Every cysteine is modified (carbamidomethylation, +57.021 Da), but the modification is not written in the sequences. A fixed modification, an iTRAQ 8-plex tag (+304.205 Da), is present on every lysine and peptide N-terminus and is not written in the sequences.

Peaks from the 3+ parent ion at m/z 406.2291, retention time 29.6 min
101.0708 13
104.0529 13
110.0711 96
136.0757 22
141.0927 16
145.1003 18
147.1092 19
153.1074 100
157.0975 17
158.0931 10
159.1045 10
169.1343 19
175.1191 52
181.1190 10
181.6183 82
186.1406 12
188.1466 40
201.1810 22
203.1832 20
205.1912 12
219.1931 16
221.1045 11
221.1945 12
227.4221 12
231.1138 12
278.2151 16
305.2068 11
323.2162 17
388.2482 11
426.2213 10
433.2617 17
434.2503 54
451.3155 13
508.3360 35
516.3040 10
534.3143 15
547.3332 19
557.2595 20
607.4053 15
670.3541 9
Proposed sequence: ELLMNHR - high, 95%
PTMs: only the fixed ones | Formula: C45[13C]7H89N16[15N]O14S | Calculated mass: 1215.6701 Da | Share of listed intensity explained: 30% | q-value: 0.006
Identified fragments:
  104.0529 Imm-M
  110.0711 Imm-H
  158.0931 y1-NH3
  175.1191 y1
  426.2213 y3
  434.2503 b1
  547.3332 b2
  557.2595 y4
  670.3541 y5

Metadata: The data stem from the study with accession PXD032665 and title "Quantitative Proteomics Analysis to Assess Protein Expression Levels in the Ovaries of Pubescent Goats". Derived from Capra hircus. Sample details: strain: Anhui white goat; material: ovary; itraq mix: prepubertal and pubertal ovaries. Enzymatic digestion was performed using trypsin. The mass spectrometer was Q Exactive HF.